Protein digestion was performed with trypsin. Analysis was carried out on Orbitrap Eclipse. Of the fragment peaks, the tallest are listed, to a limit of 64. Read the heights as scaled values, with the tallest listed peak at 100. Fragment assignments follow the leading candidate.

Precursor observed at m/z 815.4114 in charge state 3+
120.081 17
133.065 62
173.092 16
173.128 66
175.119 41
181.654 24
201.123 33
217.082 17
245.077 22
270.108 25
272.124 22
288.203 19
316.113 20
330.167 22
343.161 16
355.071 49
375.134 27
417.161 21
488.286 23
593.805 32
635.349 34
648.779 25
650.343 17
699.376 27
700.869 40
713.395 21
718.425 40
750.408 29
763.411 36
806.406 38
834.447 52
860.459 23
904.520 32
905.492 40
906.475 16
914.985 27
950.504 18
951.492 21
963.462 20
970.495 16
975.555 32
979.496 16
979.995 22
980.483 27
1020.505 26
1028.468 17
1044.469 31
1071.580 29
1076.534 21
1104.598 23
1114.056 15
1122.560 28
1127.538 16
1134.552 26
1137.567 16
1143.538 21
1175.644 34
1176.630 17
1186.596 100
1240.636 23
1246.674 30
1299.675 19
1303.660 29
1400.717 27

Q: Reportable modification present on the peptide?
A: Nope.

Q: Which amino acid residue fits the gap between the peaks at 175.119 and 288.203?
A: The residue mass of leucine or isoleucine (L/I) is 113.084, which matches the gap of 113.084.

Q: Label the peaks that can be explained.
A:
y1	175.119
y2	288.203
y4	488.286
y5	635.349
y6	763.411
y7	834.447
y8	905.492
y9	1020.505
y10	1134.552
y18^2	951.492
y22^2	1122.560
b2	201.123
b7	699.376
y22-17^2	1114.056
a2	173.128
internal LGDG	343.161
imm. F	120.081

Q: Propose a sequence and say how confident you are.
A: SLGDGLRPGSIADANDAAQFAELR (confidence 0.99)

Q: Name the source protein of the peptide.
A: Phosphomethylpyrimidine synthase (thiC, P9WG79), residues 298 to 321.

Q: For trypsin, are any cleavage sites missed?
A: No site was missed.